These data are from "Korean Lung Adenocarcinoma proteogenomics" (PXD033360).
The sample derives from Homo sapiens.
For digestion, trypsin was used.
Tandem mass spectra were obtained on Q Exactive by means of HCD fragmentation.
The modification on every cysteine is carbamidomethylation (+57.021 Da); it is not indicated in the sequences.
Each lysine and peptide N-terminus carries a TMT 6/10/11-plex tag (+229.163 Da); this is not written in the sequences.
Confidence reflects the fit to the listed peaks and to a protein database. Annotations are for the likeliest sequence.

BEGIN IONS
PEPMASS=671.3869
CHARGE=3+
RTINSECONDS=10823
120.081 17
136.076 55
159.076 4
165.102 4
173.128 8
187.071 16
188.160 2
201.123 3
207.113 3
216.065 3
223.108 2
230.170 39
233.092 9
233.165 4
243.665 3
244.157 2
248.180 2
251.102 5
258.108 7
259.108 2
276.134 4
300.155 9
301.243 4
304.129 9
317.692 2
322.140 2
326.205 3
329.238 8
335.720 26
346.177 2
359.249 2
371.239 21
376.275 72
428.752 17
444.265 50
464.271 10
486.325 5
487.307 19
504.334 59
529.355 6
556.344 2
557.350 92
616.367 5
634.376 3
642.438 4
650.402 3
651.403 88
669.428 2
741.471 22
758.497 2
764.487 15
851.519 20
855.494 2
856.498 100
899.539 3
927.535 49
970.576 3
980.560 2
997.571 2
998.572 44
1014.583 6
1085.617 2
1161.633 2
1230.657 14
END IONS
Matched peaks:
376.275	y1 +K
504.334	y2 +Q
651.403	y3 +F
326.205	y3++
764.487	y4 +I
851.519	y5 +S
1014.583	y6 +Y
1085.617	y7 +A
329.238	b1 +V
444.265	b2 +D
557.350	b3 +I
741.471	b5 +IA
856.498	b6 +D
927.535	b7 +A
998.572	b8 +A
1161.633	b9 +Y
359.249	y1-NH3
486.325	y2-H2O
487.307	y2-NH3
244.157	y2-NH3++
634.376	y3-NH3
317.692	y3-NH3++
980.560	b8-H2O
1230.657	b10-H2O
301.243	a1
529.355	a3
899.539	a7
970.576	a8
159.076	int AD-CO
173.128	int SI-CO
187.071	int AD
201.123	int SI
223.108	int YS-CO
233.092	int YS-H2O
251.102	int YS
258.108	int ADA
276.134	int FQ
300.155	int IAD
304.129	int AYS-H2O
322.140	int AYS
120.081	imm. F
136.076	imm. Y
230.170	intact tag
Leading candidate: VDIIADAAYSIFQK
Match probability: 99%
PTMs: only the fixed ones; Molecular formula: C88[13C]8H152N18[15N]2O26; Calculated monoisotopic mass: 2011.1396 Da; Mass error: -0.3 ppm; Backbone bonds with an ion: 12 of 13; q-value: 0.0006; Protein match: Hydroxysteroid dehydrogenase-like protein 2 (HSDL2, Q6YN16); Observed mass: 2011.139 Da; Residues whose order the peaks leave open: I4-A5